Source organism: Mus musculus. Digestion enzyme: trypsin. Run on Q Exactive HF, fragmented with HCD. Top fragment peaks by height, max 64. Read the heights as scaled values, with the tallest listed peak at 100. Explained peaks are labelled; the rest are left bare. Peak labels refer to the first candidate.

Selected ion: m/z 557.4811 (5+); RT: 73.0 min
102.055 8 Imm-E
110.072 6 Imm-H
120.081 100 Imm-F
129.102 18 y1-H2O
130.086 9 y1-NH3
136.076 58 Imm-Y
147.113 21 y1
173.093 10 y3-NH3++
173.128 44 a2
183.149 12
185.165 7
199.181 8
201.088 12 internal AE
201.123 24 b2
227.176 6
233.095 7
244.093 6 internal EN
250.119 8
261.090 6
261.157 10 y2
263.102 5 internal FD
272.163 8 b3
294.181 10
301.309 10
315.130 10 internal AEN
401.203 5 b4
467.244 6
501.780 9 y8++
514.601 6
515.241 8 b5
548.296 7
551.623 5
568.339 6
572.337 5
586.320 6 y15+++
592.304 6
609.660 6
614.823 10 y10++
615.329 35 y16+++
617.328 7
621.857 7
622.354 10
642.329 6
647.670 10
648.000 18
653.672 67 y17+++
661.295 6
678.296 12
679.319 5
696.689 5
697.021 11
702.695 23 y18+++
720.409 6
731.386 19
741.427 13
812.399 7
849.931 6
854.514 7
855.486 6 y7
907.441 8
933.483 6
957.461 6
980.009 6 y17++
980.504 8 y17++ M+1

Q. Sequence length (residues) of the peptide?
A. It contains 24 residues.

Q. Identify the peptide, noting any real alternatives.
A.
#1 SLAENYFDSTGRLTPEFSHRLTNK, 99%

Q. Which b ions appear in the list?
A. b2, b3, b4 and b5.

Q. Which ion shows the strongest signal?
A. It is Imm-F at m/z 120.081: the immonium ion of phenylalanine.

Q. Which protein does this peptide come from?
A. Glutathione S-transferase LANCL1 (Lancl1, O89112), residues 16 to 39.

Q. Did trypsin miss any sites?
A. The missed-cleavage count is 2, with no cut after R12 and R20.